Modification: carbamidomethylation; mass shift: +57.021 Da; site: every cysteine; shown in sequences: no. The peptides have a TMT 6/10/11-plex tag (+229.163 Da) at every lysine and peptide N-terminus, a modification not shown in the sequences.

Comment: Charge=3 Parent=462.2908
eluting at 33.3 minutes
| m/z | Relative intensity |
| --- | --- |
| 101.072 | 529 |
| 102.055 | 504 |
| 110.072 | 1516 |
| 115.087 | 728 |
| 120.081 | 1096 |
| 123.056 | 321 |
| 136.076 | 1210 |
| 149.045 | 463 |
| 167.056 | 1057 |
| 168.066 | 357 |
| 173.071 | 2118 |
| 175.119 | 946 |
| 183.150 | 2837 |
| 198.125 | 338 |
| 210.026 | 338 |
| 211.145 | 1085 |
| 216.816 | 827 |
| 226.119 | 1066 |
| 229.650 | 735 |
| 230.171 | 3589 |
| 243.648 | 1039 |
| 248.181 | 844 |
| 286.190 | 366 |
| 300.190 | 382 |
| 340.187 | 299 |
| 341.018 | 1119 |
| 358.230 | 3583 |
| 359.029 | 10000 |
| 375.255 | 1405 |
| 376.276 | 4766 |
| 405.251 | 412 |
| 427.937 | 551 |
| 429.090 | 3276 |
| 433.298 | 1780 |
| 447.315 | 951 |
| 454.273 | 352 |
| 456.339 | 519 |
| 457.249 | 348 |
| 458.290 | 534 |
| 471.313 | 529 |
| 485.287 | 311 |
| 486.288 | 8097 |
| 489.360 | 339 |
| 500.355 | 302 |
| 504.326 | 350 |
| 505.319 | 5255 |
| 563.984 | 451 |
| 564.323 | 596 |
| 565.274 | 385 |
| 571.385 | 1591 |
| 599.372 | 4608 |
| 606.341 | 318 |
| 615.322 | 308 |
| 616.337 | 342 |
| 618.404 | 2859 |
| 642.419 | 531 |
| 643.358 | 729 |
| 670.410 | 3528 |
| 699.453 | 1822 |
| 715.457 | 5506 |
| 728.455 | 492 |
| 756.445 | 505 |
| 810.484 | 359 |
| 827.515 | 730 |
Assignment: QQLAPLEK (99%)
Modifications: only the fixed ones
Chemical formula: C57[13C]8H111N13[15N]2O17
Calculated mass: 1383.8491 Da
Share of listed intensity explained: 51%
Taxon: Rattus norvegicus
Neutral mass: 1383.851 Da
Ions assigned: 101.07 [immonium Q], 102.06 [immonium E], 183.15 [internal PL-CO], 211.15 [internal PL], 230.17 [whole tag], 340.19 [internal PLE], 358.23 [b1], 376.28 [y1], 458.29 [a2], 486.29 [b2], 505.32 [y2], 599.37 [b3], 618.40 [y3], 642.42 [a4], 670.41 [b4], 715.46 [y4]

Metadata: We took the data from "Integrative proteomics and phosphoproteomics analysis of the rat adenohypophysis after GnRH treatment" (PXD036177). Species of origin: Rattus norvegicus. The sample: material: adenohypophysis; multiplexed conditions: negative control and GnRH (gonadorelin) treated. Digestion enzyme: trypsin. The instrument was Q Exactive HF, and the fragmentation method was HCD.